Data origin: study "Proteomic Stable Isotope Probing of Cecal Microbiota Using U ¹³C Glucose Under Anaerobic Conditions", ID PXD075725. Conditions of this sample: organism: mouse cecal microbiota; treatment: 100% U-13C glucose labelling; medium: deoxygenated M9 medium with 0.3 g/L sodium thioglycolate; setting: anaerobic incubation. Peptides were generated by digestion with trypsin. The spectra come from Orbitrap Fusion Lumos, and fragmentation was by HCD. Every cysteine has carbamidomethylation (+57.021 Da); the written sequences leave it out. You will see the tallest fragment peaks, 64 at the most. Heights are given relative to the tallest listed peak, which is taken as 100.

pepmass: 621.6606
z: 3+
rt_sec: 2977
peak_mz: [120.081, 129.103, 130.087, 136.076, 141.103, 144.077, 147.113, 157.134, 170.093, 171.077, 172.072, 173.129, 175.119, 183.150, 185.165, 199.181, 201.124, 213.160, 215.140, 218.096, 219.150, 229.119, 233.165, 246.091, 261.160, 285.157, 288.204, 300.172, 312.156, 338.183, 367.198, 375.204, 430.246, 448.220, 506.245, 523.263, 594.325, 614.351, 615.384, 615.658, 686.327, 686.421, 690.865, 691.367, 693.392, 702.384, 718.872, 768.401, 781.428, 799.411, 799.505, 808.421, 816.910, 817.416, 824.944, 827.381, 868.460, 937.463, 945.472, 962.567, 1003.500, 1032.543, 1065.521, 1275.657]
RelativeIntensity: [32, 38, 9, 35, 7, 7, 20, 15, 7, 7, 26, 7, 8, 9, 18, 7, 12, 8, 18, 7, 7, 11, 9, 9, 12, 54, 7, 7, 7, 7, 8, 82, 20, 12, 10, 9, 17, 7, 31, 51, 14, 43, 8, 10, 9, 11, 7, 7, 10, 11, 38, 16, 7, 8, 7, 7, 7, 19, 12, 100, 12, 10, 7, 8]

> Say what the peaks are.
129.103 → y1-H2O
130.087 → y1-NH3
136.076 → imm(Y)
147.113 → y1
285.157 → int(NAV)
312.156 → b3-NH3
448.220 → int(VYNA)
594.325 → y5
615.658 → precursor-H2O+++
693.392 → y6
702.384 → y12++
781.428 → b7-NH3
808.421 → y7
937.463 → y8
1065.521 → y9
1275.657 → y11

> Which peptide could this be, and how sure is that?
QSLMKPIQEDVYNAVK
Chance of being right: 99%

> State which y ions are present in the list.
y1, y5, y6, y7, y8, y9, y11 and y12.

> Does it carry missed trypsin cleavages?
No, none.

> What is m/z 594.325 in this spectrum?
Assignment for m/z 594.325: y5, i.e. the last 5 residues (YNAVK), charge 1+.

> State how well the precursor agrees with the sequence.
With a calculated m/z of 621.6609, the error comes to -0.4 ppm.